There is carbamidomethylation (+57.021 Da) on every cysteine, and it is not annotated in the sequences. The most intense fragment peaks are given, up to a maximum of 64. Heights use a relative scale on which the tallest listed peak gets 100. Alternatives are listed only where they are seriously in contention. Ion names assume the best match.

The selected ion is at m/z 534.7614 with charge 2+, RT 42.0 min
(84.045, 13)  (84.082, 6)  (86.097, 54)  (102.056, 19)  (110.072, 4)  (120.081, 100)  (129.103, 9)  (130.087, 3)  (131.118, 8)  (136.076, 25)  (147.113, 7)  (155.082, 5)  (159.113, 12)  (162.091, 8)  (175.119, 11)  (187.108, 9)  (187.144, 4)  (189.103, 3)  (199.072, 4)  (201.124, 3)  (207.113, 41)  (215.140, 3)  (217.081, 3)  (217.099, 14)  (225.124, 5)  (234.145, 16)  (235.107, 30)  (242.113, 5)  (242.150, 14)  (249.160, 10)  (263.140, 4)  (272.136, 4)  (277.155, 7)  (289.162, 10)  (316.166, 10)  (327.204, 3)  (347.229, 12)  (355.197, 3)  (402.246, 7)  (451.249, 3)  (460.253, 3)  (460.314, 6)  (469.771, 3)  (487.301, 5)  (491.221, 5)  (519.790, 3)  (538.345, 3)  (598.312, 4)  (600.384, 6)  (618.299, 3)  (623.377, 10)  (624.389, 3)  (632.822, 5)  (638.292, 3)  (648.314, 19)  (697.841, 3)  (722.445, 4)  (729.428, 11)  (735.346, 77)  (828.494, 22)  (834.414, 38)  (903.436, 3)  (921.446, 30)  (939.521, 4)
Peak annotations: {"Imm-L/I": 86.097, "Imm-F": 120.081, "int. SV-CO": 159.113, "y1": 175.119, "int. SV": 187.108, "a2": 207.113, "b2-H2O": 217.099, "b2": 235.107, "y2-NH3": 272.136, "y2": 289.162, "b3-H2O": 316.166, "y3": 402.246, "y5": 648.314, "y6": 735.346, "y7": 834.414, "y8-H2O": 903.436, "y8": 921.446}
Proposed sequence: FSVSDMINR
Confidence in the match: high
Modified residues: none
Elemental formula: C45H73N13O15S
Error: +1.2 ppm
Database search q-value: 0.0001
Protein: ATP-dependent 6-phosphofructokinase (pfkA, A0A6L9JKD9)
Order taken from the database: D5-M6

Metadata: The origin of the sample is Photorhabdus laumondii. Proteins were cut into peptides with trypsin. Data acquired on Q Exactive.